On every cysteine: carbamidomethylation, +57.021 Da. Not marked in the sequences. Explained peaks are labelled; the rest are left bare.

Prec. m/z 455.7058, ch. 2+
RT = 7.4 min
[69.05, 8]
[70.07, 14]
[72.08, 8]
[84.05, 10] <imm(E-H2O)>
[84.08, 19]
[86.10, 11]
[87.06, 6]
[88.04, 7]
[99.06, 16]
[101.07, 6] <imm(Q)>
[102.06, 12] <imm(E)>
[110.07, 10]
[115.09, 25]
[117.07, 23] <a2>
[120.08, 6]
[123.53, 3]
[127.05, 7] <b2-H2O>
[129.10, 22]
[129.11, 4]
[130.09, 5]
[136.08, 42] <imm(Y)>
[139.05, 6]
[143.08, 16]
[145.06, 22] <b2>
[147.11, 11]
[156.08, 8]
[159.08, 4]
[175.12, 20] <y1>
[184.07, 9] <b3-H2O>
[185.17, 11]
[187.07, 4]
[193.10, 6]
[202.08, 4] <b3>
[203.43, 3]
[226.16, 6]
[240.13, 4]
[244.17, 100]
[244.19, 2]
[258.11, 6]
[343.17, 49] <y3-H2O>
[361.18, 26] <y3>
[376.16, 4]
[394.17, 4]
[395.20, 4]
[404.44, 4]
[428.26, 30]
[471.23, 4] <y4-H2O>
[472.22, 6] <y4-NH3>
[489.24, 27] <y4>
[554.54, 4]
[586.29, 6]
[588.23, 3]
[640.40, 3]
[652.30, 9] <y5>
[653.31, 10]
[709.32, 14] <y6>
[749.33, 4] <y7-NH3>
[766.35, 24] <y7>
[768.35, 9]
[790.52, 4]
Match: GSGGYQGER
Confidence in the match: 0.99
Mods: none; Precursor mass error: +3.3 ppm; Explained intensity: 42%; Bonds covered: 6 of 8; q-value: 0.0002; Observed mass: 909.397 Da; Residues the ladder does not order: G1-S2, G7-E8

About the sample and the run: Apparently 1 µg total protein injected on a Q Exactive with a 12 cm column at room temperature; acetic acid may have been used in extraction. Protein cleavage by trypsin. Precursor fragmentation: HCD.